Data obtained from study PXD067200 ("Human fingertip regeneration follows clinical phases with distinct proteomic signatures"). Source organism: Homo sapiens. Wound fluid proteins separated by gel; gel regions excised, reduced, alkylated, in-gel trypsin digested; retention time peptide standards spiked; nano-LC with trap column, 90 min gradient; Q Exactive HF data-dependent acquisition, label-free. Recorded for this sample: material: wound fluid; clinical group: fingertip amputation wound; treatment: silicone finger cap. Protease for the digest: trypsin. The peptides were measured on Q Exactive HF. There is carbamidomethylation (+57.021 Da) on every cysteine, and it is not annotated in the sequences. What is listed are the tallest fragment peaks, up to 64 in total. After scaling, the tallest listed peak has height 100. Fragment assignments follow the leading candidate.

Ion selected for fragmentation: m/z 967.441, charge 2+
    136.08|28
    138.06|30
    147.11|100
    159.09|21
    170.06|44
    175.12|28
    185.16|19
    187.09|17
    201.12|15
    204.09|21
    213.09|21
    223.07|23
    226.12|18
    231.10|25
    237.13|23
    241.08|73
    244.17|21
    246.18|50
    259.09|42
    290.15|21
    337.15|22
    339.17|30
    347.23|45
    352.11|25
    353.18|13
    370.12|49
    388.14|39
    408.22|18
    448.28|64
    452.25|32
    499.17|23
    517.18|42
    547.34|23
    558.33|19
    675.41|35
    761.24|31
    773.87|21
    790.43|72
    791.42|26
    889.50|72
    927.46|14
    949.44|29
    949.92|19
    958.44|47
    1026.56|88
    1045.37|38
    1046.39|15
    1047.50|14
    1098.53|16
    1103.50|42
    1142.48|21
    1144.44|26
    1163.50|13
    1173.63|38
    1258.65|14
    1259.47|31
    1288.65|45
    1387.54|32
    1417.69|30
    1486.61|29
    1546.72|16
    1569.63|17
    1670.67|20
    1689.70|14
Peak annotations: 147.11 -> y1 +K; 246.18 -> y2 +V; 347.23 -> y3 +T; 448.28 -> y4 +T; 547.34 -> y5 +V; 675.41 -> y6 +Q; 790.43 -> y7 +D; 889.50 -> y8 +V; 1026.56 -> y9 +H; 1173.63 -> y10 +F; 1288.65 -> y11 +D; 1417.69 -> y12 +E; 1546.72 -> y13 +E; 773.87 -> y13(2+); 259.09 -> b2 +(+42.01)-DT; 388.14 -> b3 +E; 517.18 -> b4 +E; 761.24 -> b6 +ED; 1045.37 -> b8 +FH; 1144.44 -> b9 +V; 1259.47 -> b10 +D; 1387.54 -> b11 +Q; 1486.61 -> b12 +V; 241.08 -> b2-H2O; 370.12 -> b3-H2O; 499.17 -> b4-H2O; 1569.63 -> b13-H2O; 1670.67 -> b14-H2O; 231.10 -> a2; 958.44 -> parent-H2O(2+); 201.12 -> int VT; 237.13 -> int HV
Match: (+42.01)-DTEEEDFHVDQVTTVK [0.70]
Neutral mass: 1932.867 Da